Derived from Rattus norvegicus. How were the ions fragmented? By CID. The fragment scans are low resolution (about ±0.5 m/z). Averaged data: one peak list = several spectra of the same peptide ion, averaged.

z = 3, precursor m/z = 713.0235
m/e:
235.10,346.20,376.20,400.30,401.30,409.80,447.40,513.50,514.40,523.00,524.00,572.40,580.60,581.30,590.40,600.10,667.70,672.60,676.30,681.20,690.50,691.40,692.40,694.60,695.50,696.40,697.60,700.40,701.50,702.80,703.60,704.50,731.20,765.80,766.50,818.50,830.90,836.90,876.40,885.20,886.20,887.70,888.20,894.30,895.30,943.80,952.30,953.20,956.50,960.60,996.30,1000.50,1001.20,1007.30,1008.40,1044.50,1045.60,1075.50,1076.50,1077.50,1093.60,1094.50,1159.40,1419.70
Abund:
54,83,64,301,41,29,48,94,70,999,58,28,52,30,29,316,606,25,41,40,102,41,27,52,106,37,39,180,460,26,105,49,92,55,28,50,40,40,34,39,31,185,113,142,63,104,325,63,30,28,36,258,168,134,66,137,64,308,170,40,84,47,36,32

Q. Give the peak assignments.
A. y9++ = 523.00, y17+++ = 667.70, b6-NH3 or y12-H2O++ = 701.50, y16++ = 952.30, b9-H2O = 1075.50, y17++ = 1000.50, y15++ = 887.70, b6-H2O = 700.40, b9-H2O isotope = 1076.50, y9 = 1044.50, b16-H2O++ or y16-NH3++ = 943.80, y6 = 690.50, b9 = 1093.60, y9 isotope = 1045.60, b2 = 235.10, y10++ = 580.60, y7 = 818.50, y4 = 447.40, b9 isotope = 1094.50, y6 isotope = 691.40, y14++ = 830.90, b17++ = 996.30, y12 = 1419.70, b5 = 590.40, y7++ = 409.80, b8-H2O = 960.60, b5-H2O = 572.40

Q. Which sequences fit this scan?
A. HPELLQPYDPEKNEVNSK (prob. 0.99)

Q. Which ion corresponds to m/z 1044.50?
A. Ion: y9. m/z: 1044.50. Corresponds to the last 9 residues (PEKNEVNSK), charge 1+.

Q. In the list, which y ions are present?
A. y4, y6, y7, y9, y10, y12, y14, y15, y16 and y17.

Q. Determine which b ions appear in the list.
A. b2, b5, b9 and b17.